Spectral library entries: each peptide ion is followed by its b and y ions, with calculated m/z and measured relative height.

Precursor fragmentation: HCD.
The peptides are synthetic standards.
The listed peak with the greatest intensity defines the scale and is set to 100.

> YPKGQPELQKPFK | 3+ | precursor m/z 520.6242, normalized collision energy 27
147.113	45	y1
261.123	18	b2
294.181	9	y2
336.179	9	b6++
380.739	27	y6++
391.234	27	y3
400.701	55	b7++
457.243	18	b8++
493.787	45	y8++
519.329	27	y4
574.298	45	b5
586.327	27	y10++
647.388	55	y5
650.375	64	y11++
698.901	100	y12++
707.380	18	b12++
760.472	64	y6
800.394	36	b7
913.478	27	b8
986.567	18	y8

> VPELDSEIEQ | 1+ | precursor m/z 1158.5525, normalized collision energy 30
197.128	18	b2
326.171	39	b3
439.255	19	b4
554.282	50	b5
641.314	24	b6
770.357	100	b7
883.441	36	b8
1012.483	21	b9
1059.484	10	y9

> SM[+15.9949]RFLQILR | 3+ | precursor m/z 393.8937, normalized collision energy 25
175.119	21	y1
196.092	2	b3++
201.147	4	y3++
235.075	3	b2
265.176	2	y4++
269.626	11	b4++
288.203	45	y2
321.719	1	y5++
326.168	11	b5++
390.197	10	b6++
391.176	10	b3
401.287	100	y3
473.303	40	y7++
529.346	90	y4
538.244	35	b4
546.821	24	y8++
642.430	8	y5
651.328	30	b5
779.387	14	b6
789.498	2	y6

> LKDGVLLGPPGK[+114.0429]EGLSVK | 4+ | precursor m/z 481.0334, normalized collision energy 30
147.113	10	y1
242.186	3	b2
246.181	4	y2
313.697	2	b6++
333.213	7	y3
357.213	7	b3
375.880	3	y10+++
414.235	2	b4
437.753	1	y7++
446.297	1	y4
466.264	2	y8++
503.319	11	y5
513.303	27	b5
514.790	52	y9++
563.317	100	y10++
591.828	61	y11++
626.387	41	b6
632.361	10	y6
648.370	14	y12++
704.912	1	y13++
738.414	1	b14++
739.471	3	b7
796.493	5	b8
874.499	3	y7
931.521	11	y8
1028.573	44	y9

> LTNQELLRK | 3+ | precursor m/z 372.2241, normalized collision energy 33
147.113	37	y1
215.139	15	b2
265.195	7	y4++
303.214	31	y2
329.182	3	b3
393.745	5	y6++
416.298	61	y3
450.767	12	y7++
457.241	3	b4
501.291	15	y8++
529.382	96	y4
586.283	4	b5
658.425	100	y5
786.483	64	y6
900.526	8	y7

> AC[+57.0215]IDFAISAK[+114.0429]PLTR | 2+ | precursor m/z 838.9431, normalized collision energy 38
175.119	22	y1
232.075	67	b2
276.167	4	y2
345.159	7	b3
389.251	5	y3
460.186	11	b4
486.303	46	y4
607.254	3	b5
678.292	4	b6
728.441	16	y5
799.478	27	y6
886.510	100	y7
999.595	65	y8
1070.632	56	y9
1217.700	33	y10
1332.727	34	y11
1445.811	11	y12

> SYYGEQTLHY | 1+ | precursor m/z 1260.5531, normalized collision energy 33
251.103	9	b2
319.140	100	y2
414.166	7	b3
432.224	21	y3
471.187	6	b4
533.272	21	y4
600.230	15	b5
661.330	10	y5
728.289	8	b6
790.373	4	y6
829.336	24	b7
847.394	16	y7
942.420	8	b8
1010.458	13	y8
1079.479	27	b9

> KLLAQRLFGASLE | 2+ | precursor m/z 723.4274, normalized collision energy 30
148.060	28	y1
242.186	23	b2
261.145	35	y2
348.177	10	y3
355.270	17	b3
412.279	1	b7++
419.214	2	y4
426.307	9	b4
476.235	12	y5
485.813	9	b8++
514.324	10	b9++
549.843	48	b10++
554.366	3	b5
593.359	100	b11++
623.304	8	y6
649.901	84	b12++
710.467	12	b6
736.388	3	y7
823.551	15	b7
892.489	10	y8
970.620	34	b8
1020.547	22	y9
1027.641	10	b9
1091.584	57	y10
1098.678	24	b10
1185.710	22	b11
1204.668	79	y11
1298.794	3	b12
1317.753	33	y12

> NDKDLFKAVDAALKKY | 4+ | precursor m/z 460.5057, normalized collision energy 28
182.081	12	y1
230.077	10	b2
276.181	7	y4++
310.176	22	y2
311.700	14	y5++
347.218	76	y6++
369.557	14	y10+++
404.732	17	y7++
418.580	12	y11+++
438.271	24	y3
473.199	24	b4
489.785	41	y9++
494.617	21	y13+++
537.315	59	y14+++
551.355	21	y4
553.314	9	b15+++
553.832	29	y10++
573.793	43	b10++
575.658	100	y15+++
586.283	19	b5
609.312	16	b11++
622.392	12	y5
627.366	12	y11++
693.429	7	y6
733.352	16	b6
741.422	10	y13++
808.456	9	y7

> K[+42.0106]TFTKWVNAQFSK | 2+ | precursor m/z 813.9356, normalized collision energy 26
147.113	12	y1
234.145	47	y2
272.160	41	b2
381.213	50	y3
419.229	24	b3
509.272	12	y4
520.277	23	b4
559.803	8	b9++
580.309	21	y5
623.833	13	b10++
648.372	11	b5
678.359	32	y11++
694.352	35	y6
728.883	21	y12++
793.420	38	y7
834.451	26	b6
933.519	25	b7
979.500	100	y8
1047.562	10	b8
1107.595	36	y9
1118.599	8	b9
1208.642	31	y10
1246.658	29	b10
1355.711	24	y11

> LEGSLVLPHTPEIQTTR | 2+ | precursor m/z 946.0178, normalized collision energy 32
175.119	7	y1
243.134	4	b2
300.155	4	b3
387.187	6	b4
500.271	6	b5
505.273	2	y4
541.783	3	y9++
590.309	4	y10++
599.340	7	b6
618.357	5	y5
646.852	3	y11++
712.424	1	b7
844.452	24	y7
945.500	72	y8
1082.559	7	y9
1179.612	100	y10
1292.696	20	y11
1391.764	8	y12

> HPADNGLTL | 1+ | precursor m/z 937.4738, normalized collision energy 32
233.150	4	y2
235.119	100	b2
306.156	10	b3
421.183	14	b4
517.298	2	y5
535.226	9	b5
592.247	8	b6
703.362	4	y7
705.331	20	b7
800.415	42	y8
806.379	22	b8

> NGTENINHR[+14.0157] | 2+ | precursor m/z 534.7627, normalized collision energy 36
172.072	32	b2
189.135	70	y1
273.119	17	b3
326.194	35	y2
334.185	12	y5++
398.707	5	y6++
440.236	96	y3
449.230	13	y7++
477.741	19	y8++
553.320	47	y4
667.363	100	y5
796.406	87	y6
897.454	24	y7
954.475	12	y8

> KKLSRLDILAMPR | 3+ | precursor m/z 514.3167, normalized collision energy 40
129.102	80	b2++
175.119	45	y1
272.172	15	y2
403.212	9	y3
421.266	5	b7++
474.249	27	y4
477.808	2	b8++
542.818	2	y9++
569.869	2	b10++
586.334	21	y10++
587.333	19	y5
642.876	100	y11++
700.417	43	y6
706.924	91	y12++
815.444	10	y7
841.525	4	b7
928.528	7	y8